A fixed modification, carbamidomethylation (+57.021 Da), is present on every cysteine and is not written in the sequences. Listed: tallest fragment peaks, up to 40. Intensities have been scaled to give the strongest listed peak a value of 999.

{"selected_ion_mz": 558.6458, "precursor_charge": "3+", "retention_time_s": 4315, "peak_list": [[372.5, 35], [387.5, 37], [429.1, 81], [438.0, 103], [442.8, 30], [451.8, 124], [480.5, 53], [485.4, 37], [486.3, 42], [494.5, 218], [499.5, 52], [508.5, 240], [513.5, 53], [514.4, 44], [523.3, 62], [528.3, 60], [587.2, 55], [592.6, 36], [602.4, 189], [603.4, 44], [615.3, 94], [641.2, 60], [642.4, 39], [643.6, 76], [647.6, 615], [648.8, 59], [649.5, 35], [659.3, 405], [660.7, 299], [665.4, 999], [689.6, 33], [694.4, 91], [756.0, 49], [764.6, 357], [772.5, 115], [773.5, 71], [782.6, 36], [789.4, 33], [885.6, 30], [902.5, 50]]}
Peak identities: 602.4 is y5, 659.3 is y6, 772.5 is y7, 789.4 is b6, 902.5 is b7, 451.8 is b7^2+, 508.5 is b8^2+, 649.5 is b11^2+, 764.6 is b13^2+, 603.4 is y5 M+1, 773.5 is y7 M+1
Putative peptide: DRKFLELLGPKTEQ
Estimated confidence: firm
Formula: C75H124N20O23; Calculated monoisotopic mass: 1672.9148 Da; Error: +0.4 ppm; Matched intensity: 32%; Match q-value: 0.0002; Protein match: Probable glutamine--tRNA ligase (qrs1, Q9Y7Y8); Location: 176-189

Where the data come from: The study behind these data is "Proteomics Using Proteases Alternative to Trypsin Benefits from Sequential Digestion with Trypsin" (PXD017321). The biological material was derived from Schizosaccharomyces pombe OY26. Instrument and fragmentation method: LTQ Orbitrap Elite, CID. Expect fragment mass errors of up to 0.5 m/z.